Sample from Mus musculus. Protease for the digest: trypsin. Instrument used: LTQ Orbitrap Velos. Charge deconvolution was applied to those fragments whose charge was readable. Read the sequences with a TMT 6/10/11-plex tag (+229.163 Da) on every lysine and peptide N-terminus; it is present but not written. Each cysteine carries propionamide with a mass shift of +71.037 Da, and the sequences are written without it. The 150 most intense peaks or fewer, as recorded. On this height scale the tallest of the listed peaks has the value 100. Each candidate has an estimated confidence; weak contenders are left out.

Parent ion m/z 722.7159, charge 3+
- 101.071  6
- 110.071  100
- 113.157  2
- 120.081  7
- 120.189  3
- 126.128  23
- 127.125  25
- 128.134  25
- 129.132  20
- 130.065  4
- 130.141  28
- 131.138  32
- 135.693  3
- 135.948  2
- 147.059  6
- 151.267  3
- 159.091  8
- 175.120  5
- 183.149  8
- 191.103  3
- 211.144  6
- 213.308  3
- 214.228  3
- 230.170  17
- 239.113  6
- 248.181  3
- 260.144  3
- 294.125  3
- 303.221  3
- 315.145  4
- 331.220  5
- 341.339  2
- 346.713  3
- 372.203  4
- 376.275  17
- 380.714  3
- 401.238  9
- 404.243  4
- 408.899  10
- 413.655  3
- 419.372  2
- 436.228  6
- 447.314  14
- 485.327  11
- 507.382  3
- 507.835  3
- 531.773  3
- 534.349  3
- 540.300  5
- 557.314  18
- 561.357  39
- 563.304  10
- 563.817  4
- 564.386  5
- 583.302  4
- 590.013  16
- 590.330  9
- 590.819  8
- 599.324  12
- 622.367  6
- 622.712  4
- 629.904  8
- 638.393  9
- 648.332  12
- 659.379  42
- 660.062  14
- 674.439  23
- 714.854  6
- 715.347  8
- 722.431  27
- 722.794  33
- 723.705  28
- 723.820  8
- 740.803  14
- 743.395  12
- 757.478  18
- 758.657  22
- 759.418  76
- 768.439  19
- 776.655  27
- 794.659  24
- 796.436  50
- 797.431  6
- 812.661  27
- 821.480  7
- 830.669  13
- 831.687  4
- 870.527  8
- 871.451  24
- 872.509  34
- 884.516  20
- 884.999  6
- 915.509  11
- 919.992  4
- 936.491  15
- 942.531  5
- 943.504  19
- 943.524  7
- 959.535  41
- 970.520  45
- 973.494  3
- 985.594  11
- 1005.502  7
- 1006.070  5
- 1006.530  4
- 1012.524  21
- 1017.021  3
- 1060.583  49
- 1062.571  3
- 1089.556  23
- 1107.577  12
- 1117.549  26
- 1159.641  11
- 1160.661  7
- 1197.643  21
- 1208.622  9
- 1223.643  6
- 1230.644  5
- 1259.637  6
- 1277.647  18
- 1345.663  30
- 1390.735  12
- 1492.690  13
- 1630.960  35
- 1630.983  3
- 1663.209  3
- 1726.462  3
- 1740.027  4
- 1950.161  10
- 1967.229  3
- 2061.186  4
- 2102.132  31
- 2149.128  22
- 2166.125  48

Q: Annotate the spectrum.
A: 376.275 y1, 447.314 y2, 561.357 y3, 674.439 y4, 821.480 y5, 936.491 y6, 1223.643 y8, 485.327 b3, 659.379 b4, 796.436 b5, 943.504 b6, 1117.549 b7, 1230.644 b8, 1345.663 b9, 1492.690 b10, 757.478 y5-CH4SO, 872.509 y6-CH4SO, 985.594 y7-CH4SO, 1159.641 y8-CH4SO, 768.439 a5, 915.509 a6, 1089.556 a7, 2166.125 precursor, 110.071 immonium H, 120.081 immonium F, 230.170 cleaved tag, 126.128 reporter, 127.125 reporter, 128.134 reporter, 129.132 reporter, 130.141 reporter, 131.138 reporter

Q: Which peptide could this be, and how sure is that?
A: AALCHFCIDM[+15.9949]LNAK
Certainty: 0.99
Other contenders: none close

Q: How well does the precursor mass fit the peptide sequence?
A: Expected m/z 722.7140; deviation +2.7 ppm.

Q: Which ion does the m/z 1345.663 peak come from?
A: m/z 1345.663, ion b9, the first 9 residues (AALCHFCID), charge 1+.

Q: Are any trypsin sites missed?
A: No, none.